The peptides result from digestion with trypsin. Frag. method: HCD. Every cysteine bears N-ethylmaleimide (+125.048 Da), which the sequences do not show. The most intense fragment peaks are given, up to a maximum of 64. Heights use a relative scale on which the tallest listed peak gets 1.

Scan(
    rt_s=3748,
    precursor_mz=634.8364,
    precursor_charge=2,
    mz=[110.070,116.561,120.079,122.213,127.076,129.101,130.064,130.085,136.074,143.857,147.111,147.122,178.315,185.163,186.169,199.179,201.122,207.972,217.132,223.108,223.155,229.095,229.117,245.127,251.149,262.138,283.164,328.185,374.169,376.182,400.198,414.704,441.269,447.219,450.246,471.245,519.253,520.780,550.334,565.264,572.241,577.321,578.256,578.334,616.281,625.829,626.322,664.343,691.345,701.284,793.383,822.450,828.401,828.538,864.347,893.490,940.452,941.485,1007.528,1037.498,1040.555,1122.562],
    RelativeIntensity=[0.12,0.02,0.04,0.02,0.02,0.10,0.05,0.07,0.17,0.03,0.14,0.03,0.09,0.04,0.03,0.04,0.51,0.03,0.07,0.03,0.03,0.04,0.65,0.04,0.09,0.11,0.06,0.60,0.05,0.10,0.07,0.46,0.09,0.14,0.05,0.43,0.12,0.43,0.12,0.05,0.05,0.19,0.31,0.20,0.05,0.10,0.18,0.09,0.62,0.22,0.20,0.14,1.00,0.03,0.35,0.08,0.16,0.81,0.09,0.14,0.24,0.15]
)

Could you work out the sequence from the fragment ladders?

Charge 2+ and m/z 634.8364 put the neutral mass of the precursor at 1267.658 Da.

y series from the C-terminal end, starting value H2O + H+ (19.018):
y1 147.111: +128.093 = K
y2 262.138: +115.027 = D
y3 376.182: +114.044 = N
y4 447.219: +71.037 = A
y5 578.256: +131.037 = M
y6 691.345: +113.089 = L/I
y7 828.401: +137.056 = H
y8 941.485: +113.084 = L/I
y9 1040.555: +99.070 = V
The gap from the last y ion to the whole peptide (MH+) is 228.11, which corresponds to a gap consistent with D + L/I, or E + V, or M + P

b fragments, read from the N-terminus, starting with one proton (1.007):
b2 229.117: +228.110 = a gap consistent with D + L/I, or E + V, or M + P
b3 328.185: +99.068 = V
b4 441.269: +113.084 = L/I
b5 578.334: +137.065 = H
b7 822.450: +244.116 = a gap consistent with F + P, or L/I + M
b8 893.490: +71.040 = A
b9 1007.528: +114.038 = N
b10 1122.562: +115.034 = D
From the last b ion to the whole peptide (MH+, less water): 128.09 = K

Together the steps give <gap 228.110>VLHLMANDK, with each open stretch written as its mass. Mass does not tell L from I, so L stands for either.

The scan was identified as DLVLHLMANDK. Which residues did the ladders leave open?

Gap 228.110 -> DL (228.111)
The peptide's calculated mass is 1267.659 Da.

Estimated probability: 99%
Peak annotations:
Imm-H: 110.070
y1-H2O: 129.101
y1-NH3: 130.085
y1: 147.111
a2: 201.122
int(LH-CO): 223.155
b2: 229.117
int(LH): 251.149
y2: 262.138
b3: 328.185
y3: 376.182
y7^2+: 414.704
b4: 441.269
y4: 447.219
y8^2+: 471.245
y9^2+: 520.780
a5: 550.334
y10^2+: 577.321
y5: 578.256
b5: 578.334
p-H2O^2+: 625.829
p-NH3^2+: 626.322
y6: 691.345
b7: 822.450
y7: 828.401
b8: 893.490
y8: 941.485
b9: 1007.528
y9: 1040.555
b10: 1122.562